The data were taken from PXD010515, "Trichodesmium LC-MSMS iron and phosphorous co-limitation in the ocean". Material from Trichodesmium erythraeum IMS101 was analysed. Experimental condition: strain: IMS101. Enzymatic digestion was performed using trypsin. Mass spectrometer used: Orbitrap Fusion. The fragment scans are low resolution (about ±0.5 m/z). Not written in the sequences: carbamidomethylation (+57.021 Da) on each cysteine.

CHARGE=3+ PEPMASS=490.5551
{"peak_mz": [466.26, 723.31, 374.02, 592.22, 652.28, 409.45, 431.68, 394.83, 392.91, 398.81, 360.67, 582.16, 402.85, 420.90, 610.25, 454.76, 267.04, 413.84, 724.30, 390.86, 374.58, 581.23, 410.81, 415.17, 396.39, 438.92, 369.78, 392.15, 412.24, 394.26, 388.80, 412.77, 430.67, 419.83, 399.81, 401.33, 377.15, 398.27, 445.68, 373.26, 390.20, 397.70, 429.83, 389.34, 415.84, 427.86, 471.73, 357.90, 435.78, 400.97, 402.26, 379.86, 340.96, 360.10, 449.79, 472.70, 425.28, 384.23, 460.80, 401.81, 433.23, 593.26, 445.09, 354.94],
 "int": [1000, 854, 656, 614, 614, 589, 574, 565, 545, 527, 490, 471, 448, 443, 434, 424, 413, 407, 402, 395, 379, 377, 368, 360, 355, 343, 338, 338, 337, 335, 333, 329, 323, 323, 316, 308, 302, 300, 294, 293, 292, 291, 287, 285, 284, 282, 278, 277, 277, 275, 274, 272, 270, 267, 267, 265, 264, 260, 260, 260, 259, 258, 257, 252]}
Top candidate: HEQGASHAADGYAR
Assignment confidence: 99%
Molecular formula: C60H88N22O22
Monoisotopic mass: 1468.6444 Da
Precursor error: -0.6 ppm
Bond coverage: 6 of 13
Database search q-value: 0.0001
Source protein: Acetolactate synthase (Tery_2843, Q110Q7)
Taxon: Trichodesmium erythraeum
Stretches of unproven order: H1-E2, Q3-S6, G11-R14
Ion assignments:
- y_4, 466.26
- y_5, 581.23
- y_6, 652.28
- y_7, 723.31
- y_8^2, 430.67
- b_2, 267.04
- b_6, 610.25
- b_9^2, 445.68
- y_7 iso1, 724.30